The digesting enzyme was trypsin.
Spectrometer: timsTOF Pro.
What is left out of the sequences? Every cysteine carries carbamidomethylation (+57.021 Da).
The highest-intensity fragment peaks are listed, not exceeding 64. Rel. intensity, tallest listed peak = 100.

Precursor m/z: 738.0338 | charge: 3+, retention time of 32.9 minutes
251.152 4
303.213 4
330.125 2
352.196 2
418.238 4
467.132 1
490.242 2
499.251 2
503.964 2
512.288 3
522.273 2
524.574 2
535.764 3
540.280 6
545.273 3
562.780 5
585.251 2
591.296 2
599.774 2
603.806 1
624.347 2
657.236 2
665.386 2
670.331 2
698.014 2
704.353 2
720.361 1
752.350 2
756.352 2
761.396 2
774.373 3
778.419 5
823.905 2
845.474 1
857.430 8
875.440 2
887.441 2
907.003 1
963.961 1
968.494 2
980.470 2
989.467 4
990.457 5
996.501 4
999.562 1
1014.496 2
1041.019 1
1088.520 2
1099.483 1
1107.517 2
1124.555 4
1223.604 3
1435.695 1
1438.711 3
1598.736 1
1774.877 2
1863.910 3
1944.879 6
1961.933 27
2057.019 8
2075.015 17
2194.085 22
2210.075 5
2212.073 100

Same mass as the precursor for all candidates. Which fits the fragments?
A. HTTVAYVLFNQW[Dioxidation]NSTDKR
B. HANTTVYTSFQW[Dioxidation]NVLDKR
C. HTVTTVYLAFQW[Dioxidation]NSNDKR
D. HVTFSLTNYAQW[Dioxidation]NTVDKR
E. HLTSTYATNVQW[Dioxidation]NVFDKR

E (HLTSTYATNVQW[Dioxidation]NVFDKR).

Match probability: 90%
Peak annotations:
251.152  b2+
303.213  y2+
352.196  b3+
418.238  y3+
490.242  y7-NH3++
522.273  b5-H2O+
535.764  b10-H2O++
540.280  b5+
562.780  y8++
603.806  y9-NH3++
761.396  y6-NH3+
774.373  b7+
778.419  y6+
857.430  b8-H2O+
875.440  b8+
887.441  y14++
989.467  b9+
996.501  y7+
1088.520  b10+
1107.517  y8-NH3+
1124.555  y8+
1223.604  y9+
1438.711  y11+
1944.879  y16-NH3+
1961.933  y16+
2057.019  y17-H2O+
2075.015  y17+
2212.073  prec+